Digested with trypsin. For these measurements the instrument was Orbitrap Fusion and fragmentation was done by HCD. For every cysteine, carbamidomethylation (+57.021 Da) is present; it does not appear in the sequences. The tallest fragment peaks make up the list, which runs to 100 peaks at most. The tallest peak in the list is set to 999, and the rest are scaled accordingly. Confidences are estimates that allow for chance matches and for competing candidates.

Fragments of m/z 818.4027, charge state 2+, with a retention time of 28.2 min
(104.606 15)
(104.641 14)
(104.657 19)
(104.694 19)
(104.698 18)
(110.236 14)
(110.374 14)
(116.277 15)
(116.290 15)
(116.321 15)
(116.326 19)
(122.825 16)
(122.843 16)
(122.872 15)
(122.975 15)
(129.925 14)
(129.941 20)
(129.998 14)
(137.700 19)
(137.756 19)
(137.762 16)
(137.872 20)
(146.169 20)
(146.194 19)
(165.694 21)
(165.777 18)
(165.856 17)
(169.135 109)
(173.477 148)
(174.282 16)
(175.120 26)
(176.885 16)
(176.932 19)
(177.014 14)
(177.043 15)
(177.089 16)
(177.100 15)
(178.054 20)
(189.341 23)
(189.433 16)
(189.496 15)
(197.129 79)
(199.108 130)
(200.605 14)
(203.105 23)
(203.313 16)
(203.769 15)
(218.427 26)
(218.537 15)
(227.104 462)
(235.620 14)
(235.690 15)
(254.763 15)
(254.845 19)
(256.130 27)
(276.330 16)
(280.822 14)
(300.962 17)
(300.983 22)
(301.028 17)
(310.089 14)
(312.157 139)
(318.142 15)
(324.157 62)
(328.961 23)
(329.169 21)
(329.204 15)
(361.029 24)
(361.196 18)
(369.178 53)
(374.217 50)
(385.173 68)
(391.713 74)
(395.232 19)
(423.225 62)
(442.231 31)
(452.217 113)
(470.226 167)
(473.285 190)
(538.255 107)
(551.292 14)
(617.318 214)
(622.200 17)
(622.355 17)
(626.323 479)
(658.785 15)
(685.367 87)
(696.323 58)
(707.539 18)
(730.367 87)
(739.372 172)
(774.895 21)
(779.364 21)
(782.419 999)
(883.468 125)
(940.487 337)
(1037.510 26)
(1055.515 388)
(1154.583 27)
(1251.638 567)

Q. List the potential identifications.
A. SAPEPVN[+0.9840]GTPPDVAQR [0.99]

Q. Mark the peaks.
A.
y1	175.12
y3	374.22
y4	473.29
y6	685.37
y7	782.42
y8	883.47
y9	940.49
y10	1055.52
y11	1154.58
y12	1251.64
y12++	626.32
y14++	739.37
y15++	774.90
b3	256.13
b4	385.17
b7	696.32
y10-H2O	1037.51
y12-H2O++	617.32
y14-H2O++	730.37
internal-PV-CO	169.14
internal-PV	197.13
internal-TP	199.11
internal-PE	227.10
internal-PVN[+0.9840]	312.16
internal-PEP	324.16
internal-PVN[+0.9840]G	369.18
internal-PEPV	423.23
internal-PVN[+0.9840]GT	470.23
internal-PEPVN[+0.9840]	538.26

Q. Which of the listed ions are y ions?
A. y1, y3, y4, y6, y7, y8, y9, y10, y11, y12, y14 and y15.

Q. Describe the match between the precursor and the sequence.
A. Calc. m/z 818.4023, error +0.5 ppm.

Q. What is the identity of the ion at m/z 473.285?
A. The ion y4 gives the peak at m/z 473.285; it corresponds to the last 4 residues (VAQR), charge 1+.